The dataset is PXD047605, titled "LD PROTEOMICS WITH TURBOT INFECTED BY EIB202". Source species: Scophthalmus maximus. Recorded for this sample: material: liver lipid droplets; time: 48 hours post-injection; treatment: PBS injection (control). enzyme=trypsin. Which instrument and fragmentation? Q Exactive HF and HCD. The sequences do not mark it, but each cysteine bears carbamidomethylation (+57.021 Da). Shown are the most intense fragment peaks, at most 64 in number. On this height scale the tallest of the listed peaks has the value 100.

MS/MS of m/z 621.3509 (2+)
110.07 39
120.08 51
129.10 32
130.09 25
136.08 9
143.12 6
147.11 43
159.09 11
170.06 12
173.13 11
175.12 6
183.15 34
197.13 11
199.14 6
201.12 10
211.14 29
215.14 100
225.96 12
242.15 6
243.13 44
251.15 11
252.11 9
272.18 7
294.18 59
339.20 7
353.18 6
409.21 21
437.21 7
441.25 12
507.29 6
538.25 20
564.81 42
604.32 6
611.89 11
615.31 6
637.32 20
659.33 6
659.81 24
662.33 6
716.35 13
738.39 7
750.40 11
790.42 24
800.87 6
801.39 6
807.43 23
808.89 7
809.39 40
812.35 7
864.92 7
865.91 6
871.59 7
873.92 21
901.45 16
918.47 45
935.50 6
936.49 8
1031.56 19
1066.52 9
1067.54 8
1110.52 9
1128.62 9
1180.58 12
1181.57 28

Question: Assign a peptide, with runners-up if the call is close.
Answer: LPIQSVYFFK
Estimated confidence: 99%

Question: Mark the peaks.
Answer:
| m/z | ion |
|---|---|
| 294.18 | y2 |
| 120.08 | imm F |
| 918.47 | y7 |
| 147.11 | y1 |
| 564.81 | y9^2 |
| 183.15 | a2 |
| 129.10 | y1-H2O |
| 211.14 | b2 |
| 130.09 | y1-NH3 |
| 790.42 | y6 |
| 1031.56 | y8 |
| 901.45 | y7-NH3 |
| 441.25 | y3 |
| 136.08 | imm Y |
| 1128.62 | y9 |
| 339.20 | int(PIQ) |
| 604.32 | y4 |

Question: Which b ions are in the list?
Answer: b2.